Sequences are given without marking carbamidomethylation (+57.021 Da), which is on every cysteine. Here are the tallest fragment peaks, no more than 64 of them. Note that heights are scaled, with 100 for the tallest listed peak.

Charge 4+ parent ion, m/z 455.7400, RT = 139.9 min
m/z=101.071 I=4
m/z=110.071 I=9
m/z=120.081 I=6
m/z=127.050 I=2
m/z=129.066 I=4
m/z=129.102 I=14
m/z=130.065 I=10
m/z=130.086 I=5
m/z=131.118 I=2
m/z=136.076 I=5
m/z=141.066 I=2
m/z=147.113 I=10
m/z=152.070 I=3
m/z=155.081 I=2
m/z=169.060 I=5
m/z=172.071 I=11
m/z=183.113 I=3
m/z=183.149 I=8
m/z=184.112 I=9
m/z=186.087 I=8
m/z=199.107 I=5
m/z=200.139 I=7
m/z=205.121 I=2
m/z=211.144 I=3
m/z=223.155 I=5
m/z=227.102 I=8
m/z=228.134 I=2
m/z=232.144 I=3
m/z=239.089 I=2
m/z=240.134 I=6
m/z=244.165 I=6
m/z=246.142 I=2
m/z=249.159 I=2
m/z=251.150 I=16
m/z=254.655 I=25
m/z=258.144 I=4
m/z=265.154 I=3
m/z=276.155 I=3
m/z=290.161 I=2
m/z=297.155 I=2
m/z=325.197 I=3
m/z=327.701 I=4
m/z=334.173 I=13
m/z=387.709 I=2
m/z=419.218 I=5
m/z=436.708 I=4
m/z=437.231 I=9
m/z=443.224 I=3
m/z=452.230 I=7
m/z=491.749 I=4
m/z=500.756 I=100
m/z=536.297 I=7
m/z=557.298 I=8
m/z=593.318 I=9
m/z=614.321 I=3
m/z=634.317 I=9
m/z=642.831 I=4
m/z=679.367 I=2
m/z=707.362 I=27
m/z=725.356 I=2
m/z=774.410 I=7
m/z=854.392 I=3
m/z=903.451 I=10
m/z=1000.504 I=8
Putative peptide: HLWVGNLPENVREEK (prob. 99%)
Modifications: none
Chemical formula: C81H126N24O24
Protein: Msx2-interacting protein (SPEN, Q96T58)
Organism: Homo sapiens
Neutral mass: 1818.931 Da
Residues the ladder does not order: H1-L2, N10-E13
Ion assignments: 500.756 = y(8)²⁺, 707.362 = b(6), 251.150 = b(2), 129.102 = y(1)-H2O, 334.173 = y(8)³⁺, 172.071 = internal GN, 147.113 = y(1), 903.451 = y(7), 593.318 = b(5), 110.071 = immonium H, 437.231 = b(3), 634.317 = y(11)-NH3²⁺, 557.298 = y(9)²⁺, 183.149 = internal LP-CO, 227.102 = internal PE, 1000.504 = y(8), 536.297 = b(4), 774.410 = y(6), 452.230 = y(7)²⁺, 200.139 = internal NL-CO, 419.218 = b(3)-H2O, 199.107 = internal PE-CO, 223.155 = a(2), 130.086 = y(1)-NH3, 491.749 = y(8)-H2O²⁺, 642.831 = y(11)²⁺, 258.144 = y(2)-H2O, 211.144 = internal LP, 276.155 = y(2), 443.224 = y(7)-H2O²⁺, 614.321 = y(10)²⁺, 228.134 = internal NL, 725.356 = internal PENVRE, 679.367 = a(6), 387.709 = y(6)²⁺

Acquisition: The sample is from Homo sapiens. For digestion, trypsin was used. Method used for fragmentation: HCD.